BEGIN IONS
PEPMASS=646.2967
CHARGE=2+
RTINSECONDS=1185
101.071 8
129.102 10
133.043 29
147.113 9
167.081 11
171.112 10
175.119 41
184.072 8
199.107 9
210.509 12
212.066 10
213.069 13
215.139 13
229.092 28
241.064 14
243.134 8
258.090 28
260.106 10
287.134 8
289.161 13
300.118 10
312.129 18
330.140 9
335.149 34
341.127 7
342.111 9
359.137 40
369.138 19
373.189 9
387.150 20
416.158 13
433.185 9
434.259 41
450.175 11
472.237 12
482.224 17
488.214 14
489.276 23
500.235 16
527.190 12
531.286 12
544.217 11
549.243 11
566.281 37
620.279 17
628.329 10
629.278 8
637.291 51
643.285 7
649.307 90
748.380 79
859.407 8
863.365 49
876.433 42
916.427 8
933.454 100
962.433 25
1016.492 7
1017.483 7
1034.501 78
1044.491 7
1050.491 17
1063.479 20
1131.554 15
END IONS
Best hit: C[+57.0215]PTGQVC[+57.0215]SNIR
Certainty: almost certain, 99%
Other candidates: none
Molecular formula: C50H86N18O18S2
Theoretical neutral mass: 1290.5809 Da
Mass error: -1.6 ppm
Matched intensity: 58%
Bond coverage: 8 of 10
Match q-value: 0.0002
Order not shown by the fragments: S8-I10
Interpreted peaks: 101.071 immonium Q, 133.043 a(1), 171.112 internal PT-CO, 175.119 y(1), 199.107 internal PT, 258.090 b(2), 260.106 internal VC[+57.0215], 287.134 internal TGQ, 341.127 b(3)-H2O, 359.137 b(3), 416.158 b(4), 489.276 y(4), 527.190 b(5)-NH3, 544.217 b(5), 566.281 y(10)^2, 637.291 precursor-H2O^2, 643.285 b(6), 649.307 y(5), 748.380 y(6), 859.407 y(7)-NH3, 876.433 y(7), 916.427 y(8)-NH3, 933.454 y(8), 1016.492 y(9)-H2O, 1017.483 y(9)-NH3, 1034.501 y(9), 1131.554 y(10)

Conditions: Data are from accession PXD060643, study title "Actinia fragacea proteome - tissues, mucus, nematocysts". Taxonomy: Actinia fragacea. The sample: material: nematocysts; extract: SDT buffer protein extract, trypsin digest. Cleaved with trypsin. Tandem mass spectra were obtained on Q Exactive HF.